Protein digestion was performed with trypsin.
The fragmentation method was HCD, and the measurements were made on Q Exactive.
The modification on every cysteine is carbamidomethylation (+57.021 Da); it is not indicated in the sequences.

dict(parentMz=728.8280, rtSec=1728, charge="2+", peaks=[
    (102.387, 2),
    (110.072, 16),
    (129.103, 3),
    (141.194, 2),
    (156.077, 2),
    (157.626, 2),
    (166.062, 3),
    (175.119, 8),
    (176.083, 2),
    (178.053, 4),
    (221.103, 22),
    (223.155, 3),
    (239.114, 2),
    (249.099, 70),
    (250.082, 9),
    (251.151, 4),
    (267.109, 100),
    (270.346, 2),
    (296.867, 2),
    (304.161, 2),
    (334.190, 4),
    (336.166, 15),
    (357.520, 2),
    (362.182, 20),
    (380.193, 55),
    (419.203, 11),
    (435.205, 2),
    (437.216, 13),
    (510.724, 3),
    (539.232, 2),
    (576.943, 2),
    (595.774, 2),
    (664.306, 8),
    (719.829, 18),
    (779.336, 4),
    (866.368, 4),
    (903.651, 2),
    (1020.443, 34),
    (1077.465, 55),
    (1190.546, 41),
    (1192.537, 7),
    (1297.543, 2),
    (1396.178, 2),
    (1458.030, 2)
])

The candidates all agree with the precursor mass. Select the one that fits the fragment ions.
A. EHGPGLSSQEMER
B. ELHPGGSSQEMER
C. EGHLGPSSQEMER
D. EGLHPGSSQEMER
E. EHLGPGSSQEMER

E

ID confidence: 99%
Peaks accounted for:
mz,ion
175.119,y1
304.161,y2
435.205,y3
779.336,y6
866.368,y7
1020.443,y9
510.724,y9++
1077.465,y10
539.232,y10++
1190.546,y11
595.774,y11++
664.306,y12++
267.109,b2
380.193,b3
437.216,b4
249.099,b2-H2O
362.182,b3-H2O
419.203,b4-H2O
239.114,a2
719.829,precursor-H2O++
223.155,int. HL-CO
251.151,int. HL
110.072,immonium H